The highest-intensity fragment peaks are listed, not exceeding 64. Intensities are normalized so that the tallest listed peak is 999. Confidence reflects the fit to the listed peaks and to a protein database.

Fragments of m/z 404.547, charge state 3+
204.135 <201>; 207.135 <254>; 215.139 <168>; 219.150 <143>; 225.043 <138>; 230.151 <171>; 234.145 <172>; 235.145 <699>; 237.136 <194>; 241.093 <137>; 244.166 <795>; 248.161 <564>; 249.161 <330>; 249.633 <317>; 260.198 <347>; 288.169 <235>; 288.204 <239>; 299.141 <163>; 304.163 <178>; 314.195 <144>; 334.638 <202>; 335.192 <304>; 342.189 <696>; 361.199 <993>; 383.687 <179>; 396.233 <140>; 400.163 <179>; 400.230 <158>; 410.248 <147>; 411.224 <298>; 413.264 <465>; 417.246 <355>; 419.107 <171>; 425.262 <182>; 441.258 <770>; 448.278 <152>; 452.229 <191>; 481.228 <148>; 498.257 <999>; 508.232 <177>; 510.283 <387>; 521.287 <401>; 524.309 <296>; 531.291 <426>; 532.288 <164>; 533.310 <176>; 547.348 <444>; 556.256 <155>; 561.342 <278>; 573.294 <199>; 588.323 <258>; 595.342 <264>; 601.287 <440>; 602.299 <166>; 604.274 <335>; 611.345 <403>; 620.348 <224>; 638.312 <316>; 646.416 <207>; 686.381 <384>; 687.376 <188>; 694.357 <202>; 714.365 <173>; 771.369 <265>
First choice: RQGVC[Carbamidomethyl]LHWR (0.99)
Modified residues: carbamidomethylation on C5
Theoretical neutral mass: 1210.6142 Da
Share of listed intensity explained: 30%
Cleavages seen: 5 of 8
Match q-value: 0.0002
Species: Galleria mellonella
Neutral mass: 1210.619 Da
Matched peaks:
204.135 <201> none; 207.135 <254> none; 215.139 <168> none; 219.150 <143> none; 225.043 <138> none; 230.151 <171> none; 234.145 <172> none; 235.145 <699> none; 237.136 <194> none; 241.093 <137> none; 244.166 <795> none; 248.161 <564> none; 249.161 <330> none; 249.633 <317> y3^2; 260.198 <347> none; 288.169 <235> none; 288.204 <239> none; 299.141 <163> none; 304.163 <178> none; 314.195 <144> a3; 334.638 <202> none; 335.192 <304> none; 342.189 <696> b3; 361.199 <993> y2; 383.687 <179> none; 396.233 <140> none; 400.163 <179> none; 400.230 <158> none; 410.248 <147> none; 411.224 <298> none; 413.264 <465> a4; 417.246 <355> none; 419.107 <171> none; 425.262 <182> none; 441.258 <770> b4; 448.278 <152> none; 452.229 <191> none; 481.228 <148> y3-17; 498.257 <999> y3; 508.232 <177> none; 510.283 <387> none; 521.287 <401> none; 524.309 <296> none; 531.291 <426> none; 532.288 <164> none; 533.310 <176> none; 547.348 <444> none; 556.256 <155> none; 561.342 <278> none; 573.294 <199> a5; 588.323 <258> none; 595.342 <264> none; 601.287 <440> b5; 602.299 <166> none; 604.274 <335> none; 611.345 <403> y4; 620.348 <224> none; 638.312 <316> none; 646.416 <207> none; 686.381 <384> none; 687.376 <188> none; 694.357 <202> none; 714.365 <173> none; 771.369 <265> y5

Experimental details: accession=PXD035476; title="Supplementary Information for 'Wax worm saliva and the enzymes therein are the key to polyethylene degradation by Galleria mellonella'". The sample was sourced from Galleria mellonella. Sample details: material: saliva; time: larva; medium: beeswax. Digestion of the proteins employed trypsin. Data acquired on Q Exactive HF.